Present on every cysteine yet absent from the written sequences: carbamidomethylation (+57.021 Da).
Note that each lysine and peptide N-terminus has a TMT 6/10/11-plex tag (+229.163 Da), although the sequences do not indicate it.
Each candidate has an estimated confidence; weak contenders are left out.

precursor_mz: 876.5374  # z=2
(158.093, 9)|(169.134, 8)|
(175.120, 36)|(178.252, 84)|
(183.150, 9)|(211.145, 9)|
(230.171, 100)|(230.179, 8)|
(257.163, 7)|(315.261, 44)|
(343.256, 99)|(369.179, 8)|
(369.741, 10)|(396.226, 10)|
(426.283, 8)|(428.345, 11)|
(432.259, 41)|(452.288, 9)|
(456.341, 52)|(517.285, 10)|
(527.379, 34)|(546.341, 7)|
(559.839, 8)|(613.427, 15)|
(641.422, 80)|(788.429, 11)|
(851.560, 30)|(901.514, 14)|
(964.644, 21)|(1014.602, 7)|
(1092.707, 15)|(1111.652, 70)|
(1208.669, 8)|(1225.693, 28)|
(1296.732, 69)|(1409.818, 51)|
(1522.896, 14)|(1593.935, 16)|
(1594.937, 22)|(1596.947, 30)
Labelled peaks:
- 175.120: y(1) +R
- 432.259: y(4) +GTV
- 788.429: y(7) +QVE
- 901.514: y(8) +I
- 1014.602: y(9) +L
- 1111.652: y(10) +P
- 1225.693: y(11) +N
- 1296.732: y(12) +A
- 1409.818: y(13) +I
- 343.256: b(1) +L
- 456.341: b(2) +I
- 527.379: b(3) +A
- 641.422: b(4) +N
- 851.560: b(6) +PL
- 964.644: b(7) +I
- 1092.707: b(8) +Q
- 158.093: y(1)-NH3
- 257.163: y(2)-NH3
- 1208.669: y(11)-NH3
- 315.261: a(1)
- 428.345: a(2)
- 613.427: a(4)
- 183.150: PL-CO internal
- 211.145: PL internal
- 396.226: IANP internal
- 452.288: PLIQ internal
- 230.171: whole tag
Top hit: LIANPLIQVEGTVR, 99%
Share of listed intensity explained: 79%
Cleavages seen: 10 of 13
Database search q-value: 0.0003
Residues the ladder does not order: V9-E10, G11-V13

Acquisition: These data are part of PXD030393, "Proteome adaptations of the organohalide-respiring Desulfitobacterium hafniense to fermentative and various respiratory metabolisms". Sample from Desulfitobacterium hafniense DCB-2. The enzyme used for digestion was trypsin. These are HCD spectra acquired on Orbitrap Fusion Lumos.